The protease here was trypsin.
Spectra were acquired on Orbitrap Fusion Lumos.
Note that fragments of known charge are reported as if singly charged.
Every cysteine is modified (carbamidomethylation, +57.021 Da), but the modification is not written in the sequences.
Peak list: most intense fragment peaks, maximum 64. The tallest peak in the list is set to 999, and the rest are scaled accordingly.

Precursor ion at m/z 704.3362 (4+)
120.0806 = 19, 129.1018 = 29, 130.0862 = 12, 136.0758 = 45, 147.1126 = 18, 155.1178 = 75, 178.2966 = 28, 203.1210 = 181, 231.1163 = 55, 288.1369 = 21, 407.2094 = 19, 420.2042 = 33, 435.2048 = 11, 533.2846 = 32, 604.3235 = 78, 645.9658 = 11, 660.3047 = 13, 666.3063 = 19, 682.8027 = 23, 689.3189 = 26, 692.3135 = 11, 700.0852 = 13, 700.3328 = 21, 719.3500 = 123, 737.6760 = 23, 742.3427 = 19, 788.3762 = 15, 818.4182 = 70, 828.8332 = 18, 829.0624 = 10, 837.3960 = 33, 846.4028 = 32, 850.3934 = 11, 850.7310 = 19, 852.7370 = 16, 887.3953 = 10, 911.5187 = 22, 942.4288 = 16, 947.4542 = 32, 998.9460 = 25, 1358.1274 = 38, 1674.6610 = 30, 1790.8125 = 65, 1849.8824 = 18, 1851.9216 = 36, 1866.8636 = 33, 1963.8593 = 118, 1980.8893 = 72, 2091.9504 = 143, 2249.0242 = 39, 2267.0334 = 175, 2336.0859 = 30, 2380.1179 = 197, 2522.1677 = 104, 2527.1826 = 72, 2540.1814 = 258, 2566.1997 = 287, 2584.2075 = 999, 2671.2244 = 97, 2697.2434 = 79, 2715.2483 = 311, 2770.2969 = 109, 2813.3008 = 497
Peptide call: VMGFIGGTSDRPAPISDKEVDAIMNR plus a calcium ion in place of two protons (+37.947 Da), site not determined
How sure: 0.40
Alternative assignments: none close
Fragment annotation: 120.0806 immonium F; 203.1210 a2+; 231.1163 b2+; 288.1369 b3+; 407.2094 a4+; 420.2042 y3+; 435.2048 b4+; 533.2846 y4+; 604.3235 y5+; 666.3063 b19+++; 719.3500 y6+; 737.6760 b21+++; 818.4182 y7+; 947.4542 y8+; 1358.1274 y25++; 1849.8824 y16+; 2249.0242 y21-H2O+; 2267.0334 y21+; 2380.1179 y22+; 2527.1826 y23+; 2566.1997 y24-H2O+; 2584.2075 y24+; 2697.2434 y25-H2O+; 2715.2483 y25+